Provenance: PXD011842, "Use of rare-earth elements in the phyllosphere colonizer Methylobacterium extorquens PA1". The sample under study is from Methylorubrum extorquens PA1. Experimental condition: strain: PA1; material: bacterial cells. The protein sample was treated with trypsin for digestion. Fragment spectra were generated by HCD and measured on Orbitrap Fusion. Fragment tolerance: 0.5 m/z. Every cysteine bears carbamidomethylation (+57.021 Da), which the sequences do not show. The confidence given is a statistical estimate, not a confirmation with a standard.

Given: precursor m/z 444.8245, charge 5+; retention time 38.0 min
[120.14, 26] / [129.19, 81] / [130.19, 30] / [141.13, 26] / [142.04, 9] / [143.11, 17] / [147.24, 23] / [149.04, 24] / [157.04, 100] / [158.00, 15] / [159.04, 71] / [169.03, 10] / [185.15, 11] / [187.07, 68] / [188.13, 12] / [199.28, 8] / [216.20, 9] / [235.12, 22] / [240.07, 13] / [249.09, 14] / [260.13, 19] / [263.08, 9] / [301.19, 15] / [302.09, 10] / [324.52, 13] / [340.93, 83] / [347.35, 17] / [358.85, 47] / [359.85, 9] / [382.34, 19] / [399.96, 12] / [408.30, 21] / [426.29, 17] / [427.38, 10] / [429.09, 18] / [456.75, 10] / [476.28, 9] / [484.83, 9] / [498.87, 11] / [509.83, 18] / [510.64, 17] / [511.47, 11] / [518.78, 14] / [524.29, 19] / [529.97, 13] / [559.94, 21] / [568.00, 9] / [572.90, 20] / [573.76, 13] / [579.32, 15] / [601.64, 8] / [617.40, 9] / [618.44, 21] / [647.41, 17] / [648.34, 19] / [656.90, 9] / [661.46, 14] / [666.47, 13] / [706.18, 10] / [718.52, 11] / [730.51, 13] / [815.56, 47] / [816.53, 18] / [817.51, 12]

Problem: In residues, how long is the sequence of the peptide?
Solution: Residues: 20.

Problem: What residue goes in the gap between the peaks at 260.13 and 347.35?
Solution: The separation is 87.22, consistent with serine (S) at residue mass 87.03.

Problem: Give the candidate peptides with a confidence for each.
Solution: AIDADFEKADSKNPAHYSIK
Chance of being right: 0.99

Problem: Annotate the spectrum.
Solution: 157.04 a2; 129.19 y1-H2O; 815.56 y7; 120.14 F immonium; 147.24 y1; 572.90 y10++; 260.13 y2; 816.53 y7 M+1; 647.41 y5; 347.35 y3; 718.52 y6; 185.15 b2

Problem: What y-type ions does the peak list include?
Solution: y1, y2, y3, y5, y6, y7 and y10.

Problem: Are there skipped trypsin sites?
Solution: 2 (after K8 and K12).

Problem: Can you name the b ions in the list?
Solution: b2.

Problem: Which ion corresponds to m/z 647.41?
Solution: Peak m/z 647.41 -> y5: the last 5 residues (HYSIK), charge 1+.